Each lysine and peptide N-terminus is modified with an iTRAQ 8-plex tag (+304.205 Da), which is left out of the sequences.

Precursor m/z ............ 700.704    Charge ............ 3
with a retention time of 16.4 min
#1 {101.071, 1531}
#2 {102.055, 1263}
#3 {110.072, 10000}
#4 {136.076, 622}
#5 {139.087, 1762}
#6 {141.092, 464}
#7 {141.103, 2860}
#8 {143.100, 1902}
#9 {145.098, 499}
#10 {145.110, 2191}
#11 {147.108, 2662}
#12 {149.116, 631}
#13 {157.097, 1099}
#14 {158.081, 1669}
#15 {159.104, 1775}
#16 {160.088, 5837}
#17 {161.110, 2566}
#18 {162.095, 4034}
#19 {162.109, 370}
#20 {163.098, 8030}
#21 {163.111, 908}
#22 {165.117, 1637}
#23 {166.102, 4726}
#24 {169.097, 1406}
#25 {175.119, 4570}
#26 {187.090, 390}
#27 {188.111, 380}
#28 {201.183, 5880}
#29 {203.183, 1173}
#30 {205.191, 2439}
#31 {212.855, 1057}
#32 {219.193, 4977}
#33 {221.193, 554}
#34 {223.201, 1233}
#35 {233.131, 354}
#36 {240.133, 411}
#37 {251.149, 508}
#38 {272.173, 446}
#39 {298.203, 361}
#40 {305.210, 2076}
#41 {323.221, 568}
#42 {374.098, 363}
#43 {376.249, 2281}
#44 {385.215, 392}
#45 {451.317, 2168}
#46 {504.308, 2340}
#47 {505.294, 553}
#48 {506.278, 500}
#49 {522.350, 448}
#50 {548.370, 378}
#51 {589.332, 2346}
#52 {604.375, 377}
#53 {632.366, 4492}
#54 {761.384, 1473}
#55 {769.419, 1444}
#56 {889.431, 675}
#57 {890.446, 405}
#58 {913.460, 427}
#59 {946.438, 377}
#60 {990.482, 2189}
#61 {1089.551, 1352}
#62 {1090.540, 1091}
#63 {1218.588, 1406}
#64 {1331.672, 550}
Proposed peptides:
#1 AQQHLEVTQGDVSVER - 99%
Elemental formula: C81[13C]7H146N27[15N]O31
Calculated monoisotopic mass: 2099.0914 Da
Explained intensity: 36%
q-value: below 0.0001
Order not fixed by the main ion series: G10-D11, V12-E15
Assignments:
ion	m/z
imm(Q)	101.071
imm(E)	102.055
imm(H)	110.072
y1	175.119
tag ion	305.210
b1	376.249
b4++	385.215
b2	504.308
b6++	506.278
y5	589.332
a3	604.375
b3	632.366
y7	761.384
b4	769.419
y8	889.431
y9	990.482
y10	1089.551
y11	1218.588
y12	1331.672

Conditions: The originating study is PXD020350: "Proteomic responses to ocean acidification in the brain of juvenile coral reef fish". Taxon: Acanthochromis polyacanthus. Experimental condition: material: whole brain; time: juvenile, 5 weeks old; extract: protein, tryptic peptides, SCX fractionated; mixed channels: control and elevated CO2 (short-term, long-term, inter-generational) for sensitive and tolerant parental phenotypes. Cleaved with trypsin. The mass spectrometer was Q Exactive HF.